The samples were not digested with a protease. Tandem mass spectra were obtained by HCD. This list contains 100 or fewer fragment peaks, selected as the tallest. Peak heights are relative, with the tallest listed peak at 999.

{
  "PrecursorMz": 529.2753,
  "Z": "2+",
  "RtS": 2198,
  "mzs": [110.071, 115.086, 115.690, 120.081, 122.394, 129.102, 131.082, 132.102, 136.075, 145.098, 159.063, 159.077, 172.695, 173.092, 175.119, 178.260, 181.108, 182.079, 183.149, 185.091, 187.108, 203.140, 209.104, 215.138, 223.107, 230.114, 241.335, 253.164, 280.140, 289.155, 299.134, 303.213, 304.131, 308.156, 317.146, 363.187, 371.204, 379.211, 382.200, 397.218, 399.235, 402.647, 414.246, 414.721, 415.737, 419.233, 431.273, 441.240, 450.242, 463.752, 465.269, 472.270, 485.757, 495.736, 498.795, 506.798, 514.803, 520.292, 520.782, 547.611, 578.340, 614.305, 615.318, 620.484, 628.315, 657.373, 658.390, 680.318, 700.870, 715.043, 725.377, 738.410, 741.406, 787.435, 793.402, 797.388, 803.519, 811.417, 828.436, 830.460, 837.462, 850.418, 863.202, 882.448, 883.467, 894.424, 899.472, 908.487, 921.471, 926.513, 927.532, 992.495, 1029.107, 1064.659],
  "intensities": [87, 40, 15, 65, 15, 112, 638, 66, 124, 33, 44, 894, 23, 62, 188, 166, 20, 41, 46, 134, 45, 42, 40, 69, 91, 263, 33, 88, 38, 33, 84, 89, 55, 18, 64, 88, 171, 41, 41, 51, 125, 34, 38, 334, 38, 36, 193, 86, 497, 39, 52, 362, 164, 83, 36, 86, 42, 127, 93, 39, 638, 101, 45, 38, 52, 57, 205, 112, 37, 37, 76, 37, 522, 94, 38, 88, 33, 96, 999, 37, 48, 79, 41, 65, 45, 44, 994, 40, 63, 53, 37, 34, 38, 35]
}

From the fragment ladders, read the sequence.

Precursor m/z = 529.2753, charge = 2+, neutral mass = 1056.536 Da.

y ladder from the C-terminus, baseline water + proton = 19.018:
y1 175.119: +156.101 = R
y2 303.213: +128.094 = K
y3 431.273: +128.060 = Q
y4 578.340: +147.067 = F
y5 741.406: +163.066 = Y
y6 828.436: +87.030 = S
y7 899.472: +71.036 = A
Remainder from the last y ion to MH+: 158.07 = possibly A + S, or G + T (order not shown)

b fragments, read from the N-terminus, starting with one proton (1.007):
b2 159.077: +158.070 = possibly A + S, or G + T (order not shown)
b3 230.114: +71.037 = A
b4 317.146: +87.032 = S

From these steps alone: {158.070}ASYFQKR.

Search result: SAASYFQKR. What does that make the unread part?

158.070 = SA (calculated 158.069)
Peptide mass: 1056.535 Da (calculated).

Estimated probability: 0.99
Assigned peaks: F immonium at 120.081, a2 at 131.082, Y immonium at 136.075, b2 at 159.077, y1 at 175.119, b3 at 230.114, b4-H2O at 299.134, y2 at 303.213, b4 at 317.146, y5++ at 371.204, y3-NH3 at 414.246, y6++ at 414.721, y3 at 431.273, y7-H2O++ at 441.240, y7++ at 450.242, y8++ at 485.757, y4 at 578.340, y5 at 741.406, y6-NH3 at 811.417, y6 at 828.436, y7-NH3 at 882.448, y7 at 899.472